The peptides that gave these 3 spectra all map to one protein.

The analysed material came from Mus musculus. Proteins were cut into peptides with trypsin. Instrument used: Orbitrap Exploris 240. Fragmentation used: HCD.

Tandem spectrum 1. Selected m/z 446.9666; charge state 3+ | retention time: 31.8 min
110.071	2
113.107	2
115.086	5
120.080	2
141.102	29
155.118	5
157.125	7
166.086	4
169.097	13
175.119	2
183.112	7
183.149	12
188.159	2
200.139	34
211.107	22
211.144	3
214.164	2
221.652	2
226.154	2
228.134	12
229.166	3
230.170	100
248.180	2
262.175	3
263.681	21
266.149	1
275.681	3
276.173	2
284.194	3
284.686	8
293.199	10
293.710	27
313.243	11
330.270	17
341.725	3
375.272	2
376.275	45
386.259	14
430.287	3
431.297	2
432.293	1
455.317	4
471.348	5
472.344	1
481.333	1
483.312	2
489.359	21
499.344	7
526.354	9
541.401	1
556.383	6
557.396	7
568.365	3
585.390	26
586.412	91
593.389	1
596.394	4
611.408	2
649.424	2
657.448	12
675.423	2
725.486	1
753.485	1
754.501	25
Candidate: NLK[TMT6plex]PAPIK[TMT6plex], 99%
Peak annotations: tag ion = 230.170, y3+ = 586.412, y1+ = 376.275, a2+ = 200.139, PA-CO internal = 141.102, y3++ = 293.710, b3+ = 585.390, y5+ = 754.501, b2-NH3+ = 211.107, y2+ = 489.359, PA internal = 169.097, PI-CO internal = 183.149, y4+ = 657.448, b2+ = 228.134, b3++ = 293.199, K[TMT6plex]PA internal = 526.354, b3-NH3++ = 284.686, a3+ = 557.396, y6++ = 556.383, y2-H2O+ = 471.348, K[TMT6plex]P internal = 455.317, b3-H2O++ = 284.194, b4++ = 341.725, b3-NH3+ = 568.365, PI internal = 211.144, PAP internal = 266.149, b5+ = 753.485, a5+ = 725.486

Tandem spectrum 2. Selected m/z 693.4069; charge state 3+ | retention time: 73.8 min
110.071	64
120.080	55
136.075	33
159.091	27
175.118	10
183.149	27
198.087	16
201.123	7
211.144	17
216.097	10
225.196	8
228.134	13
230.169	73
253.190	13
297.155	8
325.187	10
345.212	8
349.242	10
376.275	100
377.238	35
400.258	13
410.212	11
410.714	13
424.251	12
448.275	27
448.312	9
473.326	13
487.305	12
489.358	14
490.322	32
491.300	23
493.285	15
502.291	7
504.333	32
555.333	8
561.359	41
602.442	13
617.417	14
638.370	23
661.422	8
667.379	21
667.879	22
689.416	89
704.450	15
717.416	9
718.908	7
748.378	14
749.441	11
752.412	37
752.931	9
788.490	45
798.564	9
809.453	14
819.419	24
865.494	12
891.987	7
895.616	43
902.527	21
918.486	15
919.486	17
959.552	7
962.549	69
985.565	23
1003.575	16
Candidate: [TMT6plex]-FALQVNTLPLNFDK[TMT6plex], 99%
Peak annotations: y1+ = 376.275, b4+ = 689.416, tag ion = 230.169, y6+ = 962.549, imm. F = 120.080, b5+ = 788.490, b3+ = 561.359, y4+ = 752.412, b1+ = 377.238, LP-CO internal = 183.149, b2+ = 448.275, y3+ = 638.370, b7-H2O+ = 985.565, y2+ = 491.300, b6+ = 902.527, LP internal = 211.144, b7+ = 1003.575, NT-H2O internal = 198.087, QV internal = 228.134, y5+ = 865.494, y5-H2O++ = 424.251, PLN internal = 325.187, a1+ = 349.242, NT internal = 216.097, a4+ = 661.422

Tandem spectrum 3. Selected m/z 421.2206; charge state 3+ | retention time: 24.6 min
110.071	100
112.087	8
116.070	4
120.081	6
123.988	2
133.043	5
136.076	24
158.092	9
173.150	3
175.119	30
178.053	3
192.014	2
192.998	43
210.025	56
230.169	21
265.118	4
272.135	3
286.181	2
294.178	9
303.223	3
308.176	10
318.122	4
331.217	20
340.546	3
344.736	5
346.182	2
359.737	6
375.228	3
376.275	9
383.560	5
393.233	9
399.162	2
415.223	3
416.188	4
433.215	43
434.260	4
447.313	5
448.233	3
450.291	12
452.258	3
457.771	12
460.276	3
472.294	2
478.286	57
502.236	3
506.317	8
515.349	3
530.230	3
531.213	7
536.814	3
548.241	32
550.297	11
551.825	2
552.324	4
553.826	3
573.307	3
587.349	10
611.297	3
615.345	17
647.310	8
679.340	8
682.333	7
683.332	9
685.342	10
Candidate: [TMT6plex]-TFHVN[Deamidated]SGNR, 99%
Peak annotations: imm. H = 110.071, b2+ = 478.286, y4+ = 433.215, y5+ = 548.241, y1+ = 175.119, tag ion = 230.169, b1+ = 331.217, b3+ = 615.345, a2+ = 450.291, a3+ = 587.349, b3++ = 308.176, y1-NH3+ = 158.092, imm. R-NH3 = 112.087, y6+ = 647.310, y5-NH3+ = 531.213, imm. F = 120.081, y4-NH3+ = 416.188, b2-H2O+ = 460.276, a1+ = 303.223, y5-H2O+ = 530.230, y2-NH3+ = 272.135, b5++ = 415.223, y3+ = 346.182

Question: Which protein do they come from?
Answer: Pregnancy zone protein (Pzp, Q61838).

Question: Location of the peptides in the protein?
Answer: TFHVNSGNR (1307-1315), FALQVNTLPLNFDK (1360-1373), NLKPAPIK (1460-1467).

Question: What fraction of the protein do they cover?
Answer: Coverage: 31 of 1495 residues, 2%.